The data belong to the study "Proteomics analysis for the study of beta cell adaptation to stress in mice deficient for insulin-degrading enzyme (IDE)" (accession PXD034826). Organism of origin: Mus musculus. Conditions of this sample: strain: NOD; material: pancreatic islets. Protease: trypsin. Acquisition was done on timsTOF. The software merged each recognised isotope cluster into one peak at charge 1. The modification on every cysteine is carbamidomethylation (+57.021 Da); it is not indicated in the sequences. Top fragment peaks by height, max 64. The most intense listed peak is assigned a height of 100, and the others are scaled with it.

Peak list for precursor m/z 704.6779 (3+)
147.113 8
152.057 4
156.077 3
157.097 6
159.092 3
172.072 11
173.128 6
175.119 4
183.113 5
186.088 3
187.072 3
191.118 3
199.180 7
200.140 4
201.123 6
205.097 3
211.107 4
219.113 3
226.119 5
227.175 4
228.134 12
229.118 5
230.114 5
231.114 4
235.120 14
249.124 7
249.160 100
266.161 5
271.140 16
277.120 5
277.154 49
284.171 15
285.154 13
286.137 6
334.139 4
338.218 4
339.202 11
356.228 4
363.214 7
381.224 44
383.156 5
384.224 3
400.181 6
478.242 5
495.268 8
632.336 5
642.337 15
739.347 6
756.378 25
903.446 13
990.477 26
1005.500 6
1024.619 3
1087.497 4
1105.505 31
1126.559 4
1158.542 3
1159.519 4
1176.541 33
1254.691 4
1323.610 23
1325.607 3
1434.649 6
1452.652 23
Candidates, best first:
1) YLLNGVEFADSFNFNPHK (99%)
Elemental formula: C99H138N24O28
Calculated mass: 2111.0112 Da
Intensity explained: 86%
Bond coverage: 13 of 17
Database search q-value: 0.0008
Species: Mus musculus
Observed mass: 2111.012 Da
Fragment annotation:
- y1, 147.113
- y2, 284.171
- y3, 381.224
- y3(2+), 191.118
- y4, 495.268
- y5, 642.337
- y6, 756.378
- y7, 903.446
- y8, 990.477
- y9, 1105.505
- y10, 1176.541
- y11, 1323.610
- y12, 1452.652
- b2, 277.154
- y2-18, 266.161
- y3-18, 363.214
- y4-17, 478.242
- y6-17, 739.347
- y9-18, 1087.497
- y10-17, 1159.519
- y12-18, 1434.649
- a2, 249.160
- GV internal, 157.097
- NG internal, 172.072
- AD internal, 187.072
- LL-28 internal, 199.180
- LN-28 internal, 200.140
- VE-28 internal, 201.123
- VE-18 internal, 211.107
- FA internal, 219.113
- LL internal, 227.175
- LN internal, 228.134
- VE internal, 229.118
- PH internal, 235.120
- EF-28 internal, 249.124
- NGV internal, 271.140
- EF internal, 277.120
- LNG internal, 285.154
- GVE internal, 286.137
- FAD internal, 334.139
- LNGV internal, 384.224
- NGVE internal, 400.181